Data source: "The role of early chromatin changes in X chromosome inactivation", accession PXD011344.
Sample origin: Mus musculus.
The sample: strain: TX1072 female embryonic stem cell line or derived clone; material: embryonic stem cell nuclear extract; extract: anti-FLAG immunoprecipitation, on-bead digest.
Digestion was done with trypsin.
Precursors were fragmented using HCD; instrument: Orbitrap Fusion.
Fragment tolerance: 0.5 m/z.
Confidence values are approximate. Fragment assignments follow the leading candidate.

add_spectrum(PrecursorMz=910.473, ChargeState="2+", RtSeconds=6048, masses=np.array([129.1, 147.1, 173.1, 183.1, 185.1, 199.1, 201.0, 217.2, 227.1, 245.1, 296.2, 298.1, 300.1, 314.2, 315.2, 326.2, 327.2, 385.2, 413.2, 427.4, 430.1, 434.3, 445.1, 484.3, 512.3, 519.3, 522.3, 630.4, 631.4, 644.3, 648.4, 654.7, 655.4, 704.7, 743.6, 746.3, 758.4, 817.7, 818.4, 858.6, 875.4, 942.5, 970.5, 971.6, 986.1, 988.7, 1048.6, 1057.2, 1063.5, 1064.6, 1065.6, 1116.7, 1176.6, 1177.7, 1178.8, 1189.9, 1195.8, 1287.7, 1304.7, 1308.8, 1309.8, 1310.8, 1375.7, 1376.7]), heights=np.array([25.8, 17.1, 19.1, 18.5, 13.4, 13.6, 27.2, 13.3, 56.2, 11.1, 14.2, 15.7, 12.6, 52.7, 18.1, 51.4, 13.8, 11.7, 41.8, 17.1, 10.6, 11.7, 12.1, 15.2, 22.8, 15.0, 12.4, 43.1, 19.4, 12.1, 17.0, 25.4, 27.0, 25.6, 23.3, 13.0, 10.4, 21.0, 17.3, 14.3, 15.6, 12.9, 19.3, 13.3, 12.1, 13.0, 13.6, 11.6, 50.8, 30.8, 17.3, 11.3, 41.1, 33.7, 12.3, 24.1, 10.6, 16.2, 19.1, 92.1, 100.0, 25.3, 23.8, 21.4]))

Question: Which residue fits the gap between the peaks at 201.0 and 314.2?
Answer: Delta = 113.2; match: leucine or isoleucine (L/I) (residue mass 113.1).

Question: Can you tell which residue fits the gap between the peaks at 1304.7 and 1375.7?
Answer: The step is 71.0; alanine (A) has residue mass 71.0 and matches it.

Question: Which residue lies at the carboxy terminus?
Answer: Lysine, i.e. K.

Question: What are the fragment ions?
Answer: 314.2 (b3), 1063.5 (y9), 630.4 (y5-18), 1176.6 (y10), 1177.7 (y10 13C), 1064.6 (y9 13C), 201.0 (b2), 129.1 (y1-18), 1375.7 (y12), 1376.7 (y12 13C), 631.4 (y5-18 13C), 173.1 (a2), 1304.7 (y11), 183.1 (b2-18), 147.1 (y1), 648.4 (y5), 875.4 (y7), 519.3 (y4), 296.2 (b3-18), 644.3 (b6), 445.1 (b4)

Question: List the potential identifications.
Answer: EALMAQISTNIEQLMK (very high, 99%)

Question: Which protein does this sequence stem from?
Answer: IQ calmodulin-binding motif-containing protein 1 (Iqcb1, Q8BP00), residues 508 to 523.

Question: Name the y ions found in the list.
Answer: y1, y4, y5, y7, y9, y10, y11 and y12.

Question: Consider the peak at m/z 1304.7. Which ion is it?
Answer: m/z 1304.7 is due to y11, that is, the last 11 residues (QISTNIEQLMK), charge 1+.

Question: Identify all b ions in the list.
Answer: b2, b3, b4 and b6.